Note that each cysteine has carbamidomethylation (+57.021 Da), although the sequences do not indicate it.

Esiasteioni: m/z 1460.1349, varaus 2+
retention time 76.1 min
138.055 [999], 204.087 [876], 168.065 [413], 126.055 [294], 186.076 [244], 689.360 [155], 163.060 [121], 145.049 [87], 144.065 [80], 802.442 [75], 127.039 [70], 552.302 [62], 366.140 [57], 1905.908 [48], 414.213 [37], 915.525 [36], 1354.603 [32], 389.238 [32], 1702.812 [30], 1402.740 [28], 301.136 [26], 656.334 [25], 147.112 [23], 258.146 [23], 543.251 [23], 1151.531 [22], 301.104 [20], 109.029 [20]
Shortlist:
#1 DN(HexNAc2Hex5)ATQEEILHYLEK - 90%
Chemical formula: C120H191N21O62
Error: +3.9 ppm
Share of listed intensity explained: 82%
Bonds covered: 6 of 13
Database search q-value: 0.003
Precursor neutral mass: 2918.255 Da
Order not shown by the fragments: D1-E7, L12-E13
Interpreted peaks:
138.055 [999] [oxonium HexNAc fragment], 204.087 [876] [oxonium HexNAc], 168.065 [413] [oxonium HexNAc-2H2O], 126.055 [294] [?], 186.076 [244] [oxonium HexNAc-H2O], 689.360 [155] [y5], 163.060 [121] [?], 145.049 [87] [?], 144.065 [80] [oxonium HexNAc fragment], 802.442 [75] [y6], 127.039 [70] [?], 552.302 [62] [y4], 366.140 [57] [oxonium HexHexNAc], 1905.908 [48] [Y1], 414.213 [37] [int LHY], 915.525 [36] [y7], 1354.603 [32] [?], 389.238 [32] [y3], 1702.812 [30] [Y0], 1402.740 [28] [?], 301.136 [26] [?], 656.334 [25] [?], 147.112 [23] [y1], 258.146 [23] [y2-H2O], 543.251 [23] [int HYLE], 1151.531 [22] [b10], 301.104 [20] [?], 109.029 [20] [?]

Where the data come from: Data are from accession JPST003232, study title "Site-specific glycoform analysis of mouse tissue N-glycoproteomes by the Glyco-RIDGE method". Sample: Mus musculus. The sample: material: stomach. The proteins had been digested by trypsin. The instrument in this experiment was LTQ Orbitrap Velos.